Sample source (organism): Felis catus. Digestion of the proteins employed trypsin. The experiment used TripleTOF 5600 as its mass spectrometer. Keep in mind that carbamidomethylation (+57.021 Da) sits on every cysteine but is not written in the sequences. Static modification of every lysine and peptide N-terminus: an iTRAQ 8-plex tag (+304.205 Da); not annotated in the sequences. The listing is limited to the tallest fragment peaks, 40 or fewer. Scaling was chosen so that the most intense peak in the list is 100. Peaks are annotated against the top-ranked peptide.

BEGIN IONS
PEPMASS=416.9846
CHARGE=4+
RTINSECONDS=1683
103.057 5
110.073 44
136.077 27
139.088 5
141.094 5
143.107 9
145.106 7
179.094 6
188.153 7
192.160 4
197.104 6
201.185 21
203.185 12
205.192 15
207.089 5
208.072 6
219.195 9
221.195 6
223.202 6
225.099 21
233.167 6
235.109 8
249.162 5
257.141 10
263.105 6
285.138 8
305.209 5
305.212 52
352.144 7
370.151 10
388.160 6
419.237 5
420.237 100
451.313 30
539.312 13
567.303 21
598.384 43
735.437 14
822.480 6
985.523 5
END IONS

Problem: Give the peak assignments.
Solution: 451.31 -> y1 +K, 598.38 -> y2 +F, 735.44 -> y3 +H, 822.48 -> y4 +S, 985.52 -> y5 +Y, 420.24 -> b1 +D, 567.30 -> b2 +F, 539.31 -> a2, 388.16 -> int YSH, 110.07 -> immonium H, 136.08 -> immonium Y, 305.21 -> tag ion

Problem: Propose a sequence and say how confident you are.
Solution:
- DFLYSHFK (99%)

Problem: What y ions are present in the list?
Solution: y1, y2, y3, y4 and y5.